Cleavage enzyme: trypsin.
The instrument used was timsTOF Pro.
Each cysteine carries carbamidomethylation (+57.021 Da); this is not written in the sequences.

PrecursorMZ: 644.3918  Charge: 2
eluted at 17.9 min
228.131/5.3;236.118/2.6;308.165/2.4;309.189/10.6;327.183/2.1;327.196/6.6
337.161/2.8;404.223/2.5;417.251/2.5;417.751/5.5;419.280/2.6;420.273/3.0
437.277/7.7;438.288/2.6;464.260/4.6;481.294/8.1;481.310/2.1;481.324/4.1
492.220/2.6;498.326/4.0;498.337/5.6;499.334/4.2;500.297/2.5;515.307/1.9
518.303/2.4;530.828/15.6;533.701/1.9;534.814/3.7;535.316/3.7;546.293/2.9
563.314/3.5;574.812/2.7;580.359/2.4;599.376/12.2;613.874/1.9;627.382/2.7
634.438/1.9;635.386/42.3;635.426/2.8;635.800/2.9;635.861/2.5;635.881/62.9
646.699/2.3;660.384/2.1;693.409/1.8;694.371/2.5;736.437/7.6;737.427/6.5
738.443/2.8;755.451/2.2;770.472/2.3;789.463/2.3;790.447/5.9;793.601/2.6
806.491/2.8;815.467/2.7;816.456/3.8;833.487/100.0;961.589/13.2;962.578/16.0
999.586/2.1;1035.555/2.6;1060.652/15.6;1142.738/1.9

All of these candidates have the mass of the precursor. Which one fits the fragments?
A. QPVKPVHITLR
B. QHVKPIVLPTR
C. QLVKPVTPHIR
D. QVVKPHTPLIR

The answer is D, QVVKPHTPLIR. Matches among the b and y ions: 1 for A, 1 for B, 1 for C and 13 for D.

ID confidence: very high, 99%
Peak labels:
ion	m/z
y4	498.337
y5	599.376
y6	736.437
y7	833.487
y7++	417.251
y8	961.589
y8++	481.294
y9	1060.652
y9++	530.828
y10++	580.359
b2	228.131
b3	327.196
b7	790.447
y4-NH3	481.310
y7-H2O	815.467
y7-NH3	816.456
b3-H2O	309.189
b4-H2O	437.277
b5-NH3	535.316
precursor-H2O++	635.386
precursor-NH3++	635.881
internal PHTPL	546.293